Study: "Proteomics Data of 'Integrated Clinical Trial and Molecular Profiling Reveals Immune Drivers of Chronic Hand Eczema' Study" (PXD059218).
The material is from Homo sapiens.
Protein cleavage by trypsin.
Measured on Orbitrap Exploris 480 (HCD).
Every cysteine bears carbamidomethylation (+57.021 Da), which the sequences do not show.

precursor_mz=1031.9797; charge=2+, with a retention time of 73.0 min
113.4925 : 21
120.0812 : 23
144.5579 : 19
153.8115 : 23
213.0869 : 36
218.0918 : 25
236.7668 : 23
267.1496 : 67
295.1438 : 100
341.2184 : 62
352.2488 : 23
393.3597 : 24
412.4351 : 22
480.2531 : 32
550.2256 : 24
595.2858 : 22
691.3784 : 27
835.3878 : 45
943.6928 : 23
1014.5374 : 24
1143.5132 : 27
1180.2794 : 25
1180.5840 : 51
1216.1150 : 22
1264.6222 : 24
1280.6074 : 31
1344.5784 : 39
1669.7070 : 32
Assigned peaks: 120.0812 (imm. F) | 267.1496 (a2+) | 295.1438 (b2+) | 480.2531 (y4+) | 595.2858 (y5+) | 835.3878 (y15++) | 1143.5132 (y10+) | 1344.5784 (y12+)
Best match: FFVPDISNSNSM[+15.9949]IDAFSR [0.90]
PTMs: oxidation on M12
Theoretical neutral mass: 2061.9466 Da
Precursor error: -0.8 ppm
Bonds covered: 6 of 17
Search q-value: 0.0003
Protein match: Calcium-activated chloride channel regulator 2 (CLCA2, Q9UQC9)
Location: 465-482
Species: Homo sapiens
Precursor neutral mass: 2061.945 Da
Order not shown by the fragments: P4-I6, S7-N8, S9-I13, A15-R18